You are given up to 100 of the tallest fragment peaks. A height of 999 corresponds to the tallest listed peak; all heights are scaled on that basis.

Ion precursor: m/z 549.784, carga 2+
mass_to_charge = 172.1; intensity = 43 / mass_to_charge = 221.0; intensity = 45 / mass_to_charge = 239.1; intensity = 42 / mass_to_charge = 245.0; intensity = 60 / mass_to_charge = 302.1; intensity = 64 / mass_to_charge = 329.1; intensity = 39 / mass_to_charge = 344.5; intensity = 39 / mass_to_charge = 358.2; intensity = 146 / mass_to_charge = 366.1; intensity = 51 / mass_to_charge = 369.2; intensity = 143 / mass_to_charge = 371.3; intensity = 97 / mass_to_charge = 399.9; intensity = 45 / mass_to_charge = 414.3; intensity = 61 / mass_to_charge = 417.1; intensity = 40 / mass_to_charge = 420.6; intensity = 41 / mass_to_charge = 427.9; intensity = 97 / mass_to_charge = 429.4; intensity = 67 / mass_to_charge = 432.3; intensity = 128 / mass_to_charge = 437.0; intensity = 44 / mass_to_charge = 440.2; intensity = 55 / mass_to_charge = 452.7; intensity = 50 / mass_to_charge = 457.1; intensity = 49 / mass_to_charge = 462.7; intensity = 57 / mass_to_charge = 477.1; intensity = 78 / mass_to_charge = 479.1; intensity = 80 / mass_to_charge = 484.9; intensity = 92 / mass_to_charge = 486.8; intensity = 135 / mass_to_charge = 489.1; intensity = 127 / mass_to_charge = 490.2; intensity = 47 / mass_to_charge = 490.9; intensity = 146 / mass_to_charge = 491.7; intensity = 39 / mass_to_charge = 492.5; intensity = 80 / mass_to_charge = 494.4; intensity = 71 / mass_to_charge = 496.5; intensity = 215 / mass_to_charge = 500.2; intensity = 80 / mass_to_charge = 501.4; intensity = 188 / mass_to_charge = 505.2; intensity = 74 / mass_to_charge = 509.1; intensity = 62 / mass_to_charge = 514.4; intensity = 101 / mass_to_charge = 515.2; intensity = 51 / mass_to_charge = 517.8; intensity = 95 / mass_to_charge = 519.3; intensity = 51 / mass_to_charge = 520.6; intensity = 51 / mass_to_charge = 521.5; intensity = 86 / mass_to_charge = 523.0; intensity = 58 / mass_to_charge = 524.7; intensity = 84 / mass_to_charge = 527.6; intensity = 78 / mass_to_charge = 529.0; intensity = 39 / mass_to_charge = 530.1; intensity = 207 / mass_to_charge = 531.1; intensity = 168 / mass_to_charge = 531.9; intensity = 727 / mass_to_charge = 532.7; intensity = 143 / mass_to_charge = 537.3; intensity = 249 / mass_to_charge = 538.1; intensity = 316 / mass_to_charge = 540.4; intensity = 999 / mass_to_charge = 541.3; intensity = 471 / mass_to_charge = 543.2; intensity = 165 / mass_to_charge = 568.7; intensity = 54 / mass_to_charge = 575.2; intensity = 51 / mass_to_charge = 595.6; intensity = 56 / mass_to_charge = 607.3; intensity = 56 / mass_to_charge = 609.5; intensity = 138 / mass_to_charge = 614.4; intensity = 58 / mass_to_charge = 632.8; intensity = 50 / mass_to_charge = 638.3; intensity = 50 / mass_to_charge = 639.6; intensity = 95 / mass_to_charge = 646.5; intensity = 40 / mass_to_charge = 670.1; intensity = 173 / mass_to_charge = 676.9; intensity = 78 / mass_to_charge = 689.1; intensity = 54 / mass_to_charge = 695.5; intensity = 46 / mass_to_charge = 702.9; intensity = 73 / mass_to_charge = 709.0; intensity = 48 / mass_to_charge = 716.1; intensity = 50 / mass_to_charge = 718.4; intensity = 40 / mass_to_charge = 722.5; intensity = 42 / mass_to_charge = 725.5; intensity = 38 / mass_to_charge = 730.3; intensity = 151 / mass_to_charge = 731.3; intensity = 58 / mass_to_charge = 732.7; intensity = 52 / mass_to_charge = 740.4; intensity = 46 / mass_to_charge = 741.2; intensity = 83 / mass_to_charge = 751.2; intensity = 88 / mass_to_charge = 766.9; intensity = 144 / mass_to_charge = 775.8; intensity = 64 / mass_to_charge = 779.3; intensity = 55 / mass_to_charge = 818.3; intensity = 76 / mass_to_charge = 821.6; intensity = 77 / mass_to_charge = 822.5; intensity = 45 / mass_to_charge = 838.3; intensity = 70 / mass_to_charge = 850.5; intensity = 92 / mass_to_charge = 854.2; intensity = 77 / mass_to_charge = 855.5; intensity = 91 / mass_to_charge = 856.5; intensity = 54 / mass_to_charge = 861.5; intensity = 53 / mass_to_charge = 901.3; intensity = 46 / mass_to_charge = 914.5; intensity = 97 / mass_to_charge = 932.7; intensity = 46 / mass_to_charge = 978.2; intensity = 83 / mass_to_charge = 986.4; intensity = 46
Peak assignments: y3 = 369.2 | y6 = 670.1 | y7 = 741.2 | y7 2+ = 371.3 | y8 2+ = 427.9 | b2 = 245.0 | b3 = 358.2 | b4 = 429.4 | b7 = 730.3 | parent-H2O 2+ = 540.4 | b7 13C = 731.3
Best candidate: MLLAGEDPPR, fair, 80%

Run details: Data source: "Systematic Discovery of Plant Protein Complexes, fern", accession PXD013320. The origin of the sample is Ceratopteris richardii. Proteins were digested with trypsin. Data acquired on Orbitrap Fusion. The fragment scans are low resolution (about ±0.5 m/z).